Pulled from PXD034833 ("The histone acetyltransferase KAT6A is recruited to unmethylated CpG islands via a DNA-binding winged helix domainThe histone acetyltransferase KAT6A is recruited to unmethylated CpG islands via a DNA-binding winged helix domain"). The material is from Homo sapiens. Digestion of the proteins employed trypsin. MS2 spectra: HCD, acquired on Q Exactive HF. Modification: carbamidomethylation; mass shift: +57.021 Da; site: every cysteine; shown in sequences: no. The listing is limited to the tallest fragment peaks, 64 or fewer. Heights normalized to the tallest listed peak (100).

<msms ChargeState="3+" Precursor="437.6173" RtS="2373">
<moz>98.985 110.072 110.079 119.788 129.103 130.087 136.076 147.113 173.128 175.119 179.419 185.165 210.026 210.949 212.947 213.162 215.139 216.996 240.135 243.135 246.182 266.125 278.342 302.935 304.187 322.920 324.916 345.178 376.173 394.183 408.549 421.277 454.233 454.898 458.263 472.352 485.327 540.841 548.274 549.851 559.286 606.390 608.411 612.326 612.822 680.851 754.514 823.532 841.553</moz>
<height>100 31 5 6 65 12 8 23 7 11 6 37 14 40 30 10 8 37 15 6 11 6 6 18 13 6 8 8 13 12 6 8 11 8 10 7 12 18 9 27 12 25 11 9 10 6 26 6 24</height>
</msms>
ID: VLEKSPGKLLVK, 0.99
Share of listed intensity explained: 42%
Bond coverage: 8 of 11
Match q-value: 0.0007
Protein match: Methyl-CpG-binding protein 2 (MECP2, P51608)
Taxon: Homo sapiens
Observed mass: 1309.830 Da
Residues the ladder does not order: P6-K8
Fragment annotation: 129.10 [y1-H2O] | 130.09 [y1-NH3] | 147.11 [y1] | 185.17 [a2] | 213.16 [b2] | 246.18 [y2] | 345.18 [int. EKS] | 421.28 [y8^2+] | 458.26 [int. LEKS] | 472.35 [y4] | 485.33 [y9^2+] | 540.84 [y10-H2O^2+] | 549.85 [y10^2+] | 606.39 [y11^2+] | 608.41 [int. PGKLLV] | 754.51 [y7] | 823.53 [y8-H2O] | 841.55 [y8]